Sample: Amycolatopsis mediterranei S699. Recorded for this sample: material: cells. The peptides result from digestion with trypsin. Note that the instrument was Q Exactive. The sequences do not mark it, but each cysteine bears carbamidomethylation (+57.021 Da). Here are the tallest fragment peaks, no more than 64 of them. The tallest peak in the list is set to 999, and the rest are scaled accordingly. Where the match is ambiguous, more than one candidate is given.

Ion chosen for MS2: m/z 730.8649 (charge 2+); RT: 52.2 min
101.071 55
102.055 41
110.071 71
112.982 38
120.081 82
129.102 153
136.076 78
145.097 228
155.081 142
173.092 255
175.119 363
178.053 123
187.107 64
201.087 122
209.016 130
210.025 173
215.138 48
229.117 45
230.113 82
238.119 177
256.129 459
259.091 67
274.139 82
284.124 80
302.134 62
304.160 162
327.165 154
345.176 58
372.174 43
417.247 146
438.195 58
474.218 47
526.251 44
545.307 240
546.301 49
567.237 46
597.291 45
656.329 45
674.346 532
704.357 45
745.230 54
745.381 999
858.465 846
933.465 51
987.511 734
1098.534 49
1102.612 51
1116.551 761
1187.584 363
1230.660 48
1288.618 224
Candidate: ATTAEELAEQLER (99%)
Theoretical neutral mass: 1459.7155 Da
Explained intensity: 78%
Bond coverage: 11 of 12
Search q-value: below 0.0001
From protein: Acetolactate synthase I/II/III large subunit (RAM_40515, A0A9R0P5G3)
Neutral mass: 1459.715 Da
Interpreted peaks:
m/z 745.381: y6
m/z 858.465: y7
m/z 1116.551: y9
m/z 987.511: y8
m/z 674.346: y5
m/z 256.129: b3-H2O
m/z 175.119: y1
m/z 1187.584: y10
m/z 173.092: b2
m/z 545.307: y4
m/z 145.097: a2
m/z 304.160: y2
m/z 327.165: b4-H2O
m/z 417.247: y3
m/z 155.081: b2-H2O
m/z 201.087: int AE
m/z 274.139: b3
m/z 284.124: int TAE-H2O
m/z 259.091: int EE
m/z 302.134: int TAE
m/z 345.176: b4
m/z 101.071: Imm-Q
m/z 1098.534: y9-H2O
m/z 474.218: b5
m/z 656.329: y5-H2O
m/z 372.174: int EEL
m/z 102.055: Imm-E